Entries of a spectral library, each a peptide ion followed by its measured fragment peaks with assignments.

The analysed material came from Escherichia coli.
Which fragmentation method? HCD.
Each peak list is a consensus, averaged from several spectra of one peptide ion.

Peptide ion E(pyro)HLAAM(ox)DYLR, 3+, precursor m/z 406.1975
114.16 8
114.23 8
120.08 26
121.94 9
129.10 10
136.07 14 immonium Y
141.10 14
151.66 11
157.13 13
175.12 61 y1
178.31 100
178.33 27
187.14 20
195.15 15
221.10 21 a2
233.16 20
249.10 30 b2
278.88 14
288.20 21 y2
359.24 13
362.18 29 b3
433.22 32 b4
504.26 25 b5
530.33 35
551.29 41
566.29 20 y4
643.42 28
644.37 15
688.78 15
698.34 25
700.34 50
835.16 15
Posterior probability: 99%

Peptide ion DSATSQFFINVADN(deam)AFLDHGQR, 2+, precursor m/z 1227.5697
101.07 7 immonium Q
110.07 8 immonium H
120.08 20 immonium F
147.11 7
175.12 18 y1
184.15 5
201.12 5
216.10 15 internal-SQ
256.09 18 b3-H2O
267.15 5
274.11 9 b3
276.14 9 internal-QF
357.14 11 b4-H2O
360.20 9 y3
363.17 14 internal-SQF
375.15 17 b4
444.18 14 b5-H2O
480.24 13 y4-NH3
497.26 100 y4
572.24 7 b6-H2O
612.29 11 y5
679.36 5
737.31 6 b7
872.44 10 y7
884.38 7 b8
943.47 70 y8
1012.49 9
1016.13 7
1040.49 5 y18++
1041.49 10 y9-NH3
1058.50 36 y9
1173.56 10 y10
1193.98 6
1244.56 18 y11
1245.60 8
1343.65 7 y12
1348.82 5
1457.71 12 y13
1570.79 12 y14
1717.86 9 y15
Posterior probability: 99%